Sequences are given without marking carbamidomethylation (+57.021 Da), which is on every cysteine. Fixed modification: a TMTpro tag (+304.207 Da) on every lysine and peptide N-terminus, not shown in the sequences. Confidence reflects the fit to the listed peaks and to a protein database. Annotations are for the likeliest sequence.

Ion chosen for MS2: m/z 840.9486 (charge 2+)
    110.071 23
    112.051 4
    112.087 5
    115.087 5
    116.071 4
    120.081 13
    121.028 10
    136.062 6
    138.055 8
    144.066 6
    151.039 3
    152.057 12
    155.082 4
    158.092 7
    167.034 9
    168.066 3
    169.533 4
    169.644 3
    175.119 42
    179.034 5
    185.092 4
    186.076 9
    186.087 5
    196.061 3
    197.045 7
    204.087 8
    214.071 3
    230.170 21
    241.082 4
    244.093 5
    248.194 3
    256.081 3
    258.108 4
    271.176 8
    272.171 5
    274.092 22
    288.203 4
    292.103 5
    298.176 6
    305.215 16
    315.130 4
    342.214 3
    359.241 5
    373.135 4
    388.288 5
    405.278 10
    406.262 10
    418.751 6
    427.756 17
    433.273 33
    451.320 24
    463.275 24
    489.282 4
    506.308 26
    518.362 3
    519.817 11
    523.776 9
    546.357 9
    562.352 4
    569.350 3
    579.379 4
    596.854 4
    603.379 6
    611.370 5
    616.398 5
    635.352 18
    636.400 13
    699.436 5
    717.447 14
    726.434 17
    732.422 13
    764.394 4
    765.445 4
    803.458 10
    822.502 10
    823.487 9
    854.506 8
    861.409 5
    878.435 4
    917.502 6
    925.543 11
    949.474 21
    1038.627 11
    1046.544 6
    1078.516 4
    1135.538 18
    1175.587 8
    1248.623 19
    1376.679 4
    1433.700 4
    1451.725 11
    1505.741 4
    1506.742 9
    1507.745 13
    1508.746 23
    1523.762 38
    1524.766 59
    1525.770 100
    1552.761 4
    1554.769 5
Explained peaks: 112.09 = immonium R-NH3; 120.08 = immonium F; 158.09 = y1-NH3; 175.12 = y1; 258.11 = internal GEA; 271.18 = y2-NH3; 288.20 = y2; 305.22 = intact tag; 315.13 = internal EAN; 342.21 = y3-NH3; 359.24 = y3; 373.14 = internal NEE; 405.28 = a1; 433.27 = b1; 489.28 = y4-NH3; 506.31 = y4; 518.36 = a2; 546.36 = b2; 603.38 = b3; 635.35 = y5; 732.42 = b4; 764.39 = y6; 803.46 = b5; 861.41 = y7-NH3; 878.44 = y7; 917.50 = b6; 949.47 = y8; 1046.54 = b7; 1078.52 = y9; 1135.54 = y10; 1175.59 = b8; 1248.62 = y11
First choice: QLGEANEEFALR (prob. 0.99)
Modified residues: only the fixed ones
Calculated monoisotopic mass: 1679.8803 Da
Explained intensity: 32%
Bond coverage: 11 of 11
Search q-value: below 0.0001
Protein: Lipid droplet-regulating VLDL assembly factor AUP1 (AUP1, Q9Y679)
Residues: 232-243
Protein's organism: Homo sapiens
Precursor neutral mass: 1679.883 Da
Residues whose order the peaks leave open: none

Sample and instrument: Sample species: Homo sapiens. For digestion, trypsin was used. For these measurements the instrument was Orbitrap Exploris 480 and fragmentation was done by HCD.